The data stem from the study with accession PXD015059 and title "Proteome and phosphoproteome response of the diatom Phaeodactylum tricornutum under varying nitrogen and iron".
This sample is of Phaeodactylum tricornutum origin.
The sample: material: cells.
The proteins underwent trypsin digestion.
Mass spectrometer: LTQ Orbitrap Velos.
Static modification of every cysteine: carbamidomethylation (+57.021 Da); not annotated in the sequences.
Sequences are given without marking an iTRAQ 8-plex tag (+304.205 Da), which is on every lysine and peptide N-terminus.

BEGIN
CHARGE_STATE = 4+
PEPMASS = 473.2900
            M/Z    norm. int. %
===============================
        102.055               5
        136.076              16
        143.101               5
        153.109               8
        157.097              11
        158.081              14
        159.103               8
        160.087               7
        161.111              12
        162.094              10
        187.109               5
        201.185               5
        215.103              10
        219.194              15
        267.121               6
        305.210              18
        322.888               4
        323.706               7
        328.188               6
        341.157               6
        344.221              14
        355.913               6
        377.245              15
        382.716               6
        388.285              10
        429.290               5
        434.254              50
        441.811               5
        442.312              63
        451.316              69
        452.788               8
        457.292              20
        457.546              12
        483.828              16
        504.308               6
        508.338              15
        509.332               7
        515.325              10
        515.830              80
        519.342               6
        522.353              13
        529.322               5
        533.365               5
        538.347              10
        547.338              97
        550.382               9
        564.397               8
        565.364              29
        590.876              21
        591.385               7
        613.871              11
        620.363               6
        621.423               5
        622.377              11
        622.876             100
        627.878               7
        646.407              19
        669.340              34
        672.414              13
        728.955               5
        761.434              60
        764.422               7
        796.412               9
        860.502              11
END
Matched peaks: 451.316 is y1 +K | 442.312 is y2^2 +K | 515.830 is y3^2 +M[+15.9949] | 344.221 is y3^3 | 565.364 is y4^2 +V | 377.245 is y4^3 | 622.876 is y5^2 +D | 672.414 is y6^2 +V | 728.955 is y7^2 +L | 434.254 is b1 +E | 547.338 is b2 +L | 646.407 is b3 +V | 761.434 is b4 +D | 860.502 is b5 +V | 483.828 is y3-CH4SO^2 | 533.365 is y4-CH4SO^2 | 590.876 is y5-CH4SO^2 | 613.871 is y5-H2O^2 | 519.342 is a2 | 457.292 is prec-CH4SO^4 | 187.109 is int. VD-CO | 215.103 is int. VD | 328.188 is int. LVD | 102.055 is E immonium | 305.210 is cleaved tag | 457.546 is prec-CH4SO^4 iso1
Proposed sequence: ELVDVM[+15.9949]KK, near certain, 99%
Modifications: oxidation on M6; Molecular formula: C63[13C]21H148N19[15N]3O23S; Calculated monoisotopic mass: 1889.1424 Da; Species: Phaeodactylum tricornutum; Residues whose order the peaks leave open: none